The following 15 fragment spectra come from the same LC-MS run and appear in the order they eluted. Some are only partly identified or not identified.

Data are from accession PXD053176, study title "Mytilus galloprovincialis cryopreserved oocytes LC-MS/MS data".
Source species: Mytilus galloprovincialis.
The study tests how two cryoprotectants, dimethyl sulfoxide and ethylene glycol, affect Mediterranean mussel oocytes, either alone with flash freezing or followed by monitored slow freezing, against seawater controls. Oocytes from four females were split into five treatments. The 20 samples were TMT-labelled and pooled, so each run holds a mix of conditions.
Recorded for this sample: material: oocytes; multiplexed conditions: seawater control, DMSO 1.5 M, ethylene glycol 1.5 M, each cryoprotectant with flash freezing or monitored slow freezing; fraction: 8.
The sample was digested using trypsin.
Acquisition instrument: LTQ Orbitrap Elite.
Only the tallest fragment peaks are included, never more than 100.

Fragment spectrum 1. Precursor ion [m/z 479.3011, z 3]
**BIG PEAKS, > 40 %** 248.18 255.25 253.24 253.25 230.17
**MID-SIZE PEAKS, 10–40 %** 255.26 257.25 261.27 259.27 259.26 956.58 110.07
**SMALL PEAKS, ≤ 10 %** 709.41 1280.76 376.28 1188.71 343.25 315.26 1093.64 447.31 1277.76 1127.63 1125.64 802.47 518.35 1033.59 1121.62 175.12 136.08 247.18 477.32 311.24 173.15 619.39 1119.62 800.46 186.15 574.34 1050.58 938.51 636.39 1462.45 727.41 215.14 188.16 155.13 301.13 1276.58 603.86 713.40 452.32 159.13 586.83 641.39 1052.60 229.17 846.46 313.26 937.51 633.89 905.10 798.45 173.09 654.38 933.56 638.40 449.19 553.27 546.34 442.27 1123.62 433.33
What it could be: none found
Observed mass: 1434.881 Da

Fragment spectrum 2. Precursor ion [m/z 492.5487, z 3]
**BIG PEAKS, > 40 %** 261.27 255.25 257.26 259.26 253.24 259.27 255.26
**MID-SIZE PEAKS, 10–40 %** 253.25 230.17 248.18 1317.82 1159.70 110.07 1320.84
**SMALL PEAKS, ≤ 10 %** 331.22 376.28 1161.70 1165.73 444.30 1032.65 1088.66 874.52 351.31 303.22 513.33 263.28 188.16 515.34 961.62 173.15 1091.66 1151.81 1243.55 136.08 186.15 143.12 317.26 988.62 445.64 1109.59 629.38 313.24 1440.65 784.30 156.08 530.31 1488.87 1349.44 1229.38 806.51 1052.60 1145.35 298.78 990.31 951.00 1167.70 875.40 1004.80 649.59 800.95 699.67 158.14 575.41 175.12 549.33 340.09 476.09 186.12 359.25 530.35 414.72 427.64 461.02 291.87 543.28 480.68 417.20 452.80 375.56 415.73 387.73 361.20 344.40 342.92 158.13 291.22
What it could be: not identified
Observed mass: 1474.624 Da

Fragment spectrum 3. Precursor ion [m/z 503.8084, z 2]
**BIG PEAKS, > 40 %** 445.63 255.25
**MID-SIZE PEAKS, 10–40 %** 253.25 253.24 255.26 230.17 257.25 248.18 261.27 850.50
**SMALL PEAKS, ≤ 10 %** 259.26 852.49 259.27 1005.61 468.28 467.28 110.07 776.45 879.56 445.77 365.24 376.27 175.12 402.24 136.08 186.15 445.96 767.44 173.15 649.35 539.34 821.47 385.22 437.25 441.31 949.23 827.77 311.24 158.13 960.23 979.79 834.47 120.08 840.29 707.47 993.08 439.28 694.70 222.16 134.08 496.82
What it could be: unassigned
Observed mass: 1005.602 Da

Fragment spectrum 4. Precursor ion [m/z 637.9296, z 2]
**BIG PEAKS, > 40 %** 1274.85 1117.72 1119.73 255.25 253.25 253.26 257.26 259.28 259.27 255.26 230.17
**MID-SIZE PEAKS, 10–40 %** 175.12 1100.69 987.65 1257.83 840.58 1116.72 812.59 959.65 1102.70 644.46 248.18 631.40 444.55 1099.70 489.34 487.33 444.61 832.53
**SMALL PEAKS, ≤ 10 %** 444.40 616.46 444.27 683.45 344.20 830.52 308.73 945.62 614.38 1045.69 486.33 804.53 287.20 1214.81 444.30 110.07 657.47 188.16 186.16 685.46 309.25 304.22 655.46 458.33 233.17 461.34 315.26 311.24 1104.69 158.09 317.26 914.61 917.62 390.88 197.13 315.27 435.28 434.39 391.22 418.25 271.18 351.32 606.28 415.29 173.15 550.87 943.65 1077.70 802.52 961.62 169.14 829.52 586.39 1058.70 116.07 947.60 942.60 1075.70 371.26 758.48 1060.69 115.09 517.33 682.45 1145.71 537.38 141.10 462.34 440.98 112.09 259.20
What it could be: {"[TMT6plex]-GK[TMT6plex]PVFIR": 0.55, "none of these": 0.45}
Observed mass: 1273.845 Da
Identified fragments: y1 175.12, y3 435.28, y5 631.40, b1 287.20, b2 644.46, b4 840.58, b5 987.65, b6++ 550.87, y1-NH3 158.09, y2-NH3 271.18, y3-NH3 418.25, y5-NH3 614.38, a1 259.20, a2 616.46, a4 812.59, a5 959.65, precursor 1274.85, immonium R-NH3 112.09, intact tag 230.17

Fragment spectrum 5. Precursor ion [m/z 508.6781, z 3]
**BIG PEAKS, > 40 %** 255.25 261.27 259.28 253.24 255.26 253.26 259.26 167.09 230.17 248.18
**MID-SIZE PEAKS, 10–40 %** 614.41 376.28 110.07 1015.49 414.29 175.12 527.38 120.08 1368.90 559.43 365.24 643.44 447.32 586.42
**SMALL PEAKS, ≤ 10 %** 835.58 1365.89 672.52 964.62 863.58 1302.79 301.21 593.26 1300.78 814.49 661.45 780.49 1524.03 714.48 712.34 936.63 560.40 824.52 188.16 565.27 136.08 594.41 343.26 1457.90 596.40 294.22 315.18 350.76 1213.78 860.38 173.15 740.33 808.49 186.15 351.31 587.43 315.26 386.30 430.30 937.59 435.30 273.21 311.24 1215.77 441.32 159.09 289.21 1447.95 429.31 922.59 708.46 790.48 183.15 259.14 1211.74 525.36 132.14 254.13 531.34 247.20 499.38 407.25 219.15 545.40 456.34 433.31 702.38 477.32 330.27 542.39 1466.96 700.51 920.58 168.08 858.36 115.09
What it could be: {"[TMT6plex]-K[TMT6plex]IYTLAK[TMT6plex]": 0.85, "none of these": 0.15}
Modifications: a TMT 6/10/11-plex tag on the N-terminus, a TMT 6/10/11-plex tag on K1 and a TMT 6/10/11-plex tag on K7 | Formula: C64[13C]12H129N12[15N]3O16 | Precursor mass error: +4.5 ppm | Protein's organism: Mytilus galloprovincialis | Observed mass: 1523.012 Da | Order not fixed by the main ion series: none
Identified fragments: y1 376.28, y2 447.32, y3 560.40, y4 661.45, y5 824.52, y6 937.59, b1 587.43, b1++ 294.22, b2 700.51, b2++ 350.76, b3 863.58, b4 964.62, y3-H2O 542.39, y4-H2O 643.44, y6-NH3 920.58, a1 559.43, a2 672.52, a3 835.58, a4 936.63, precursor 1524.03, immonium Y 136.08, intact tag 230.17

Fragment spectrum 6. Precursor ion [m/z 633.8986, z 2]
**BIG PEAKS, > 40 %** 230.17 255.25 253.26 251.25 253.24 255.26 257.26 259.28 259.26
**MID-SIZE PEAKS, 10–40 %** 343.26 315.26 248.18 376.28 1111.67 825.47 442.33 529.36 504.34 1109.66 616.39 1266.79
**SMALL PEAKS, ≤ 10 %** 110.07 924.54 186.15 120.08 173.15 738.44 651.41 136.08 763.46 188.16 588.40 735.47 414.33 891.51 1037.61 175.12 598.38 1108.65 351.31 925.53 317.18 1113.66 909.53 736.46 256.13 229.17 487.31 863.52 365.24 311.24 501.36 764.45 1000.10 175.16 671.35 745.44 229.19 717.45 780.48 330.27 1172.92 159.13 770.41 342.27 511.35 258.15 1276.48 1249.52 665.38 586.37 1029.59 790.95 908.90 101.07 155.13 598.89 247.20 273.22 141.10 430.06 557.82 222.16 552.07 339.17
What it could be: {"[TMT6plex]-LVSSFQK[TMT6plex]": 0.90}
Modifications: a TMT 6/10/11-plex tag on the N-terminus and a TMT 6/10/11-plex tag on K7 | Formula: C53[13C]8H101N11[15N]2O15 | Precursor mass error: +6.1 ppm | Observed mass: 1265.783 Da | Order not fixed by the main ion series: none
Identified fragments: y1 376.28, y2 504.34, y3 651.41, y4 738.44, y5 825.47, y6 924.54, b1 343.26, b2 442.33, b3 529.36, b4 616.39, b5 763.46, b6 891.51, y2-NH3 487.31, b3-H2O 511.35, b4-H2O 598.38, b5-H2O 745.44, a1 315.26, a2 414.33, a3 501.36, a4 588.40, a5 735.47, precursor 1266.79, immonium Q 101.07, immonium F 120.08, intact tag 230.17

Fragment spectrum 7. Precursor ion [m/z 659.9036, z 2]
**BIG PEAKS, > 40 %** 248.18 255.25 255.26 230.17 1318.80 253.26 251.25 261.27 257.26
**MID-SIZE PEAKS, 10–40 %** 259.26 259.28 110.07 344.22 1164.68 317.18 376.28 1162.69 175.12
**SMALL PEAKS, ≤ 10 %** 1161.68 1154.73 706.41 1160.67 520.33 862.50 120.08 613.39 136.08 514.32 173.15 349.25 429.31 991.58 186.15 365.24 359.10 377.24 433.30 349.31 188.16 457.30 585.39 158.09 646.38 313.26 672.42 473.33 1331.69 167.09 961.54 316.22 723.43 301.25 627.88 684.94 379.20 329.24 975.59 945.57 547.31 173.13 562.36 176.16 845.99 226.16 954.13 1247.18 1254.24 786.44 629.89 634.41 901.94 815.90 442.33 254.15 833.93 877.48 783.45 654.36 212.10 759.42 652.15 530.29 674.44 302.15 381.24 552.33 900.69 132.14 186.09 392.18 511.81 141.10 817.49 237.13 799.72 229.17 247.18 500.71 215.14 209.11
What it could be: {"[TMT6plex]-NIGVWSGK[TMT6plex]": 0.90}
Modifications: a TMT 6/10/11-plex tag on the N-terminus and a TMT 6/10/11-plex tag on K8 | Formula: C55[13C]8H101N13[15N]2O15 | Precursor mass error: +8.8 ppm | Protein's organism: Mytilus galloprovincialis | Observed mass: 1317.793 Da | Order not fixed by the main ion series: none
Identified fragments: y1 376.28, y2 433.30, y3 520.33, y4 706.41, y6 862.50, y7 975.59, b1 344.22, b2 457.30, b3 514.32, b4 613.39, a1 316.22, a2 429.31, a4 585.39, precursor 1318.80, intact tag 230.17

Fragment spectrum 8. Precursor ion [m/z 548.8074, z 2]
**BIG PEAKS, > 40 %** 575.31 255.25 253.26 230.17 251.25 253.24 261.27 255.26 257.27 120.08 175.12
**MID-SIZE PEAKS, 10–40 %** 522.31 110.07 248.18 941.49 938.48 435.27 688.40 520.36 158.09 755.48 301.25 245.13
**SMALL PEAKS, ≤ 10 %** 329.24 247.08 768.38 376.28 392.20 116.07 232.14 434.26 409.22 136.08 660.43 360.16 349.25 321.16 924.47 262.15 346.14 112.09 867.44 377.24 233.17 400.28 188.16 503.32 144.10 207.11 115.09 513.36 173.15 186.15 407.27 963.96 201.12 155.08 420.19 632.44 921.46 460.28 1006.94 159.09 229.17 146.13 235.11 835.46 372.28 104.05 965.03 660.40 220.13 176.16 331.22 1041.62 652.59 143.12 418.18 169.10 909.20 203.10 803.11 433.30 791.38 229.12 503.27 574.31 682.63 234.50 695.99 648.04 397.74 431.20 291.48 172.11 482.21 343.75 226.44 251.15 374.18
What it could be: {"[TMT6plex]-VMDIFSR": 0.85, "none of these": 0.15}
Modifications: a TMT 6/10/11-plex tag on the N-terminus | Formula: C46[13C]4H82N11[15N]O13S | Precursor mass error: +4.8 ppm | Protein's organism: Mytilus galloprovincialis | Observed mass: 1095.600 Da | Order not fixed by the main ion series: none
Identified fragments: y1 175.12, y2 262.15, y3 409.22, y4 522.31, y6 768.38, b1 329.24, b2 460.28, b3 575.31, b4 688.40, b5 835.46, y1-NH3 158.09, y2-NH3 245.13, y3-NH3 392.20, a1 301.25, a4 660.40, int. MDI 360.16, immonium M 104.05, immonium R-NH3 112.09, immonium F 120.08, intact tag 230.17

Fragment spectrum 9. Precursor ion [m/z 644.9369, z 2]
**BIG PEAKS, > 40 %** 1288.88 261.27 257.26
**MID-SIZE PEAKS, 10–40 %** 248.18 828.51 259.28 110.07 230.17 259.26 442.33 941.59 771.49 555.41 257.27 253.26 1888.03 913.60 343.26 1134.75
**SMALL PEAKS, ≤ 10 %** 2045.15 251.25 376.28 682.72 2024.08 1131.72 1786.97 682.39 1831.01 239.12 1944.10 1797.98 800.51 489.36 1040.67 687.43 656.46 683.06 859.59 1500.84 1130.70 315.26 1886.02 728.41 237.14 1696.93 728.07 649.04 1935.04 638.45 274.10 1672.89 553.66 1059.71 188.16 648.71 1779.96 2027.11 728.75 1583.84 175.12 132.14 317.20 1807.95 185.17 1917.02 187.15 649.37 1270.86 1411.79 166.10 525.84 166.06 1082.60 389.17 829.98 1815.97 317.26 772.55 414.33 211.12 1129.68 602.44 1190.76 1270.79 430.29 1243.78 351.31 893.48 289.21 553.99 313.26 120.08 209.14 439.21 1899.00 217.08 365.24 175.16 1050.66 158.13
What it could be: {"[TMT6plex]-SLSGLILK[TMT6plex]": 0.75, "none of these": 0.25}
Observed mass: 1287.859 Da
Identified fragments: y1 376.28, y2 489.36, y3 602.44, y5 772.55, y6 859.59, b1 317.20, b2 430.29, b5 687.43, b6 800.51, b7 913.60, a1 289.21, intact tag 230.17

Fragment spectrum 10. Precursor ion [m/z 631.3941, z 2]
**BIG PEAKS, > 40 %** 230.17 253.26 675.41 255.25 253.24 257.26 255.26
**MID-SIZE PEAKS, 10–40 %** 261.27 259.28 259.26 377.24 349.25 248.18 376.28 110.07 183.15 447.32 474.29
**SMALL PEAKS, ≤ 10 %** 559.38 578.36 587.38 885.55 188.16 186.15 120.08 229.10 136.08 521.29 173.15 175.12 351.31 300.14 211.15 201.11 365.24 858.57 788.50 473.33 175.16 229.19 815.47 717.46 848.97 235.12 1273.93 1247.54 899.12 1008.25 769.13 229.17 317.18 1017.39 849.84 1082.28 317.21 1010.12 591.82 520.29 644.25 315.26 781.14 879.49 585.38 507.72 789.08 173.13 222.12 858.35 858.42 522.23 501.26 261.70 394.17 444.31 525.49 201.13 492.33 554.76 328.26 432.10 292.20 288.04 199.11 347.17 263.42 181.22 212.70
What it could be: {"[TMT6plex]-FPIPMAK[TMT6plex]": 0.90}
Modifications: a TMT 6/10/11-plex tag on the N-terminus and a TMT 6/10/11-plex tag on K7 | Formula: C55[13C]8H102N10[15N]2O12S | Precursor mass error: +5.3 ppm | Protein's organism: Mytilus galloprovincialis | Observed mass: 1260.774 Da | Order not fixed by the main ion series: none
Identified fragments: y1 376.28, y2 447.32, y3 578.36, y4 675.41, y5 788.50, y6 885.55, b1 377.24, b2 474.29, b3 587.38, a1 349.25, a3 559.38, int. PMA 300.14, immonium F 120.08, intact tag 230.17

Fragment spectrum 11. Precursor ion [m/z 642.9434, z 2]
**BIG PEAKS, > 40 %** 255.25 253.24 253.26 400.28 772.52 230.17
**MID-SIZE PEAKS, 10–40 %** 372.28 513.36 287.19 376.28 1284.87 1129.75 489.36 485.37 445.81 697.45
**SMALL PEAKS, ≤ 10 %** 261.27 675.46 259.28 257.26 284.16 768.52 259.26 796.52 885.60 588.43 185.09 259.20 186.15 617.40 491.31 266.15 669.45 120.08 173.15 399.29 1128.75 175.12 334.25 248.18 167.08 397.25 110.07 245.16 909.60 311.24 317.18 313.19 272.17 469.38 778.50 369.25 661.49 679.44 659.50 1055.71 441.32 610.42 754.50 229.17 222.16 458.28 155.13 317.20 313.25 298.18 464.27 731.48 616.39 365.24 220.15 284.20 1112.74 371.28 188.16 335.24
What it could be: {"[TMT6plex]-GLLPSVLK[TMT6plex]": 0.95}
Modifications: a TMT 6/10/11-plex tag on the N-terminus and a TMT 6/10/11-plex tag on K8 | Formula: C55[13C]8H111N11[15N]2O14 | Precursor mass error: +10.9 ppm | Protein's organism: Mytilus galloprovincialis | Observed mass: 1283.872 Da | Order not fixed by the main ion series: none
Identified fragments: y1 376.28, y2 489.36, y3 588.43, y4 675.46, y5 772.52, y6 885.60, b1 287.19, b2 400.28, b3 513.36, b4 610.42, b5 697.45, b6 796.52, b7 909.60, y5-H2O 754.50, b5-H2O 679.44, b6-H2O 778.50, a1 259.20, a2 372.28, a3 485.37, a5 669.45, a6 768.52, precursor 1284.87, int. PSV-H2O 266.15, int. PSV 284.16, int. LPS 298.18, int. LPSV 397.25, intact tag 230.17

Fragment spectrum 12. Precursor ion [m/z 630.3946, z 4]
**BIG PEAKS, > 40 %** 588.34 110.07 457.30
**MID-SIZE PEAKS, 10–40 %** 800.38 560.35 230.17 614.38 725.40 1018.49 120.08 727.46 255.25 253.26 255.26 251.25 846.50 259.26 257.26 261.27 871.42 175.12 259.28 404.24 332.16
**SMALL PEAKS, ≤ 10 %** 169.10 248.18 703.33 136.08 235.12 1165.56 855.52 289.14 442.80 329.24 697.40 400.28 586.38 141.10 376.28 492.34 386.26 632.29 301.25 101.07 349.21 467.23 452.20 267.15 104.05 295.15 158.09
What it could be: {"[TMT6plex]-SSPLLQLPHIK[TMT6plex]PEMLK[TMT6plex]": 0.85, "none of these": 0.15}
Modifications: a TMT 6/10/11-plex tag on the N-terminus, a TMT 6/10/11-plex tag on K11 and a TMT 6/10/11-plex tag on K16 | Formula: C108[13C]12H203N24[15N]3O28S | Precursor mass error: +6.7 ppm | Protein's organism: Mytilus galloprovincialis | Observed mass: 2517.549 Da | Order not fixed by the main ion series: S1-S2, P3-L4, L7-K11, P12-L15
Identified fragments: y1 376.28, y5 846.50, b2 404.24, b4 614.38, b5 727.46, b6 855.52, a4 586.38, immonium Q 101.07, immonium M 104.05, immonium H 110.07, intact tag 230.17
Further peaks fit a co-eluting peptide: [TMT6plex]-VAGMHFFAPAYYMR, 3+, precursor 630.65. Ions: y1 175.12, b2 400.28, b3 457.30, b4 588.34, y4 632.29, y5 703.33, b5 725.40, y6 800.38, y7 871.42, y8 1018.49, y9 1165.56

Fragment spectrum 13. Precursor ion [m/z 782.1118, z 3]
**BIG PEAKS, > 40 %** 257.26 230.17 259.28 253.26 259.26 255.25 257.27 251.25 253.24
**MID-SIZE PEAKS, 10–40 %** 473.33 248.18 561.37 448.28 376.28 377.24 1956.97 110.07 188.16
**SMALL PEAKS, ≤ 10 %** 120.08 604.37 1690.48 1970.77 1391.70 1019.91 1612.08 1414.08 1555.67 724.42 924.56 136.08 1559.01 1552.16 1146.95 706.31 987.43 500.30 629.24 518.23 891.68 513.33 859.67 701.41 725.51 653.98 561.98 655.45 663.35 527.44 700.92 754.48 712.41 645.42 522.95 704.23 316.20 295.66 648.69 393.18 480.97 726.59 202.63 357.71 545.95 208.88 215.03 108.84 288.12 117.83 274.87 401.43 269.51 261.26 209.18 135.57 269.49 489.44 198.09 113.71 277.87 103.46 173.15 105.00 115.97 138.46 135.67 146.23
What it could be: {"[TMT6plex]-FALYK[TMT6plex]YGEFYMPK[TMT6plex]": 0.75, "none of these": 0.25}
Observed mass: 2343.314 Da
Identified fragments: y1 376.28, y2 473.33, y3 604.37, b1 377.24, b2 448.28, b3 561.37, b4 724.42, immonium F 120.08, immonium Y 136.08, intact tag 230.17

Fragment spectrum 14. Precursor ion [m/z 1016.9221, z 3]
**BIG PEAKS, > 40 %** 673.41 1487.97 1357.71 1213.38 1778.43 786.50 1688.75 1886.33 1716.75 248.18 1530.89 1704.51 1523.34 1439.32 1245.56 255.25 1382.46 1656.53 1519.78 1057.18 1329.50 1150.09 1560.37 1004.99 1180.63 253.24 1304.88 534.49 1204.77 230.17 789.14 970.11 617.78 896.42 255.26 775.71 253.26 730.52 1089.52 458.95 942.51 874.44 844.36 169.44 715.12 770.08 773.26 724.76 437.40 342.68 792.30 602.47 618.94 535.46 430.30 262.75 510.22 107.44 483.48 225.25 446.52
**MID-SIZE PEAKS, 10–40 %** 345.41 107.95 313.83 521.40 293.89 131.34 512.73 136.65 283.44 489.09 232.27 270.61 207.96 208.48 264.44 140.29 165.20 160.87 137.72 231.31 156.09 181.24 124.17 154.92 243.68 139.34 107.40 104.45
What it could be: {"[TMT6plex]-ATIASLEGK[TMT6plex]ISSLEEQLDIESK[TMT6plex]": 0.35, "none of these": 0.65}
Observed mass: 3047.744 Da
Identified fragments: y11 1519.78, b5 673.41, b6 786.50, intact tag 230.17

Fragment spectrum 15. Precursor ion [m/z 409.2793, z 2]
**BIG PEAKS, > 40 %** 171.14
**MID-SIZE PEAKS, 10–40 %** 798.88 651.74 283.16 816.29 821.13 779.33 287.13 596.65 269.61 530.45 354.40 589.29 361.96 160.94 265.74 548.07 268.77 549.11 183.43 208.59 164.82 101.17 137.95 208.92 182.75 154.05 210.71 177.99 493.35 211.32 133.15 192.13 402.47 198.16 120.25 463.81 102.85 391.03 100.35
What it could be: no reliable match
Observed mass: 816.544 Da